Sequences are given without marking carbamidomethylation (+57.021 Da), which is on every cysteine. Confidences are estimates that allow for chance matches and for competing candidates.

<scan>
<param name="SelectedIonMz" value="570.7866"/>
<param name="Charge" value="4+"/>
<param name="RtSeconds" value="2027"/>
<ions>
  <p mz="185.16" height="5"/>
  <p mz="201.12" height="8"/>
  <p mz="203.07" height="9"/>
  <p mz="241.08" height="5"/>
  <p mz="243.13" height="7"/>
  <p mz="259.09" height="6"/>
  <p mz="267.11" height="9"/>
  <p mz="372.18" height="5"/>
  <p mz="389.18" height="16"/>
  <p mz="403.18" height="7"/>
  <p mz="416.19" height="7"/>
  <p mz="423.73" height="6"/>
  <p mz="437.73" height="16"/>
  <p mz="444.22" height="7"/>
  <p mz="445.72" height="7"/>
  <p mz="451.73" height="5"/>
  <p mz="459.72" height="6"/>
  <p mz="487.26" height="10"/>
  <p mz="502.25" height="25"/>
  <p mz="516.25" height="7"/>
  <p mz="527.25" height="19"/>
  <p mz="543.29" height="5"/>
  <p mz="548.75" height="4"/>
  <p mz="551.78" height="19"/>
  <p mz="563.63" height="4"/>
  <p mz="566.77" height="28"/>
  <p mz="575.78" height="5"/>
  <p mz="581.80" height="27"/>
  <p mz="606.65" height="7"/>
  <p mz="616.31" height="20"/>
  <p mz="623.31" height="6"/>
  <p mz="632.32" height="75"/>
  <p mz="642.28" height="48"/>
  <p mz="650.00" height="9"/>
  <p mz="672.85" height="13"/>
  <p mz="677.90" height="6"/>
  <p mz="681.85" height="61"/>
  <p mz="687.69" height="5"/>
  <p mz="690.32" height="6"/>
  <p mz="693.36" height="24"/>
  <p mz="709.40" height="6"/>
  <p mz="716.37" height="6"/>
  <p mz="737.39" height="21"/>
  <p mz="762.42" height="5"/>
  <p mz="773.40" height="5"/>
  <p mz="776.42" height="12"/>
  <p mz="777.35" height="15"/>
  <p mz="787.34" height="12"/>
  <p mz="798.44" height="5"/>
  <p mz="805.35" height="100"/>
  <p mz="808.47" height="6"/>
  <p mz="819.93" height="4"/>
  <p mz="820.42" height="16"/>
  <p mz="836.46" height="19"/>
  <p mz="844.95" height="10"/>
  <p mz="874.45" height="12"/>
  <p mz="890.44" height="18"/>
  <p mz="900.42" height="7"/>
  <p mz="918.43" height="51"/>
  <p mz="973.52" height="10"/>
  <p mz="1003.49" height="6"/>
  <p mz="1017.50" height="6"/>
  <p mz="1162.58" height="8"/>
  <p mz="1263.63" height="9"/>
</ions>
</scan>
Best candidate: DSGRPEYIVTGERPPVHEEL
Match confidence: probable
Modified residues: none; Chemical formula: C99H154N28O34; Precursor error: -0.4 ppm; Bonds covered: 9 of 19; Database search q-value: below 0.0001; Source protein: Uncharacterized protein (CTHT_0063730, G0SEH1); Position in protein: 403-422
Peak identities: 201.12 internal-VT, 203.07 b_2, 241.08 internal-EE-H2O, 243.13 y_2-H2O, 259.09 internal-EE, 267.11 internal-HE, 372.18 y_3-H2O, 403.18 b_7²⁺, 416.19 b_4, 444.22 internal-TGER, 459.72 b_8²⁺, 527.25 y_4, 581.80 y_10²⁺, 623.31 y_11-H2O²⁺, 632.32 y_11²⁺, 642.28 b_6, 672.85 y_12-H2O²⁺, 681.85 y_12²⁺, 693.36 y_18³⁺, 777.35 a_7, 787.34 b_7-H2O, 805.35 b_7, 819.93 y_14²⁺, 820.42 y_7, 890.44 a_8, 900.42 b_8-H2O, 918.43 b_8, 1017.50 b_9, 1162.58 y_10, 1263.63 y_11

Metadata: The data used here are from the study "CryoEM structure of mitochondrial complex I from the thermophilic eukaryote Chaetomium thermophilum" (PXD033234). Source organism: Thermochaetoides thermophila. Conditions of this sample: material: purified mitochondrial complex I. Digest: trypsin. Fragmentation: HCD; instrument: Orbitrap Fusion Lumos.